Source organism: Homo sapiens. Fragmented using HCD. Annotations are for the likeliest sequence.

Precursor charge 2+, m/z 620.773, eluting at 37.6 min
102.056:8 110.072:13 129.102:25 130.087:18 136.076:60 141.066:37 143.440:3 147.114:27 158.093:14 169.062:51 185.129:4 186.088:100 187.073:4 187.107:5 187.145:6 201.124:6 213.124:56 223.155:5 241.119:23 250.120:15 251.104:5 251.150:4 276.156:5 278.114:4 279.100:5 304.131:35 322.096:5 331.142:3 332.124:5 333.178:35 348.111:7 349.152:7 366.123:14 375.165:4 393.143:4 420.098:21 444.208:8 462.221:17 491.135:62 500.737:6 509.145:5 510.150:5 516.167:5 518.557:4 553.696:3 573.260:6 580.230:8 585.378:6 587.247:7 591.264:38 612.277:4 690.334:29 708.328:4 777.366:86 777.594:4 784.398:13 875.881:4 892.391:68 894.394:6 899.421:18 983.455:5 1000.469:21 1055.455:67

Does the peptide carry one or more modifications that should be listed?
No modification to report.

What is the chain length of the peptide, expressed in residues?
A total of 11 residues.

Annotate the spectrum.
{"y1": 147.114, "y2": 276.156, "y3": 333.178, "y4": 462.221, "y5": 591.264, "y6": 690.334, "y7": 777.366, "y8": 892.391, "y9": 1055.455, "b2": 186.088, "b3": 349.152, "y1-H2O": 129.102, "y1-NH3": 130.087, "y4-H2O": 444.208, "b2-NH3": 169.062, "b3-H2O": 331.142, "b3-NH3": 332.124, "a2": 158.093, "int. EG": 187.073, "int. SV": 187.107, "int. NY-CO": 250.120, "int. YD-CO": 251.104, "int. NY": 278.114, "int. YD": 279.100, "int. NYD": 393.143, "immonium E": 102.056, "immonium Y": 136.076}

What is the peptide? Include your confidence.
ANYDSVEEGEK (prob. 0.99)

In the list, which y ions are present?
y1, y2, y3, y4, y5, y6, y7, y8 and y9.